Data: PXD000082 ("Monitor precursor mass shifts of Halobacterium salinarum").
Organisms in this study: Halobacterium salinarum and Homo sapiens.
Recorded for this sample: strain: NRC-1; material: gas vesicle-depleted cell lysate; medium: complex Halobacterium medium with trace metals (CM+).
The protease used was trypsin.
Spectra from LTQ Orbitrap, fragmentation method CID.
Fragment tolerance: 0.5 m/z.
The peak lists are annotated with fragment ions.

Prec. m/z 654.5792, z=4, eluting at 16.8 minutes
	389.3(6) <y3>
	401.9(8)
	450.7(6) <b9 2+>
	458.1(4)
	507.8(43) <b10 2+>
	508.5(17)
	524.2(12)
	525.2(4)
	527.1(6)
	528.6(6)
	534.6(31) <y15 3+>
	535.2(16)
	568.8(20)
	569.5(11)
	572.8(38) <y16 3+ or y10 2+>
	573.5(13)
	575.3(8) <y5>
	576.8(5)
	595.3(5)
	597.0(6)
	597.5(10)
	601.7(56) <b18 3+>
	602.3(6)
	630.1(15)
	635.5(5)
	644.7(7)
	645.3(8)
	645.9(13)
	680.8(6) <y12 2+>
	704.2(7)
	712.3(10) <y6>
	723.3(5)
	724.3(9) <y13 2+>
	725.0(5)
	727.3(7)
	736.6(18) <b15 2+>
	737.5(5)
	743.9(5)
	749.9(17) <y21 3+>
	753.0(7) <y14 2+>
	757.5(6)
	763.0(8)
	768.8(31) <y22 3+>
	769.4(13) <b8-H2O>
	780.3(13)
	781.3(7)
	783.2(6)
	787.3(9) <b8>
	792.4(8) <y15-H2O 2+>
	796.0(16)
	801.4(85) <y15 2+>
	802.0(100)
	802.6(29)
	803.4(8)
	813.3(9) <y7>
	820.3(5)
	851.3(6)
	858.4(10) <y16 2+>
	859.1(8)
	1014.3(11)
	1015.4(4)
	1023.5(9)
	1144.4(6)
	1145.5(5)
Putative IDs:
#1 VIVGHGSHLNPGSSEPAYTHADTIR (confidence 99%)
Theoretical neutral mass: 2614.2888 Da
Bonds covered: 13 of 24
Protein match: Probable sirohydrochlorin cobaltochelatase (cbiX, Q9HQM3)
Protein positions: 5-29
Cleavage: one end was not made by the enzyme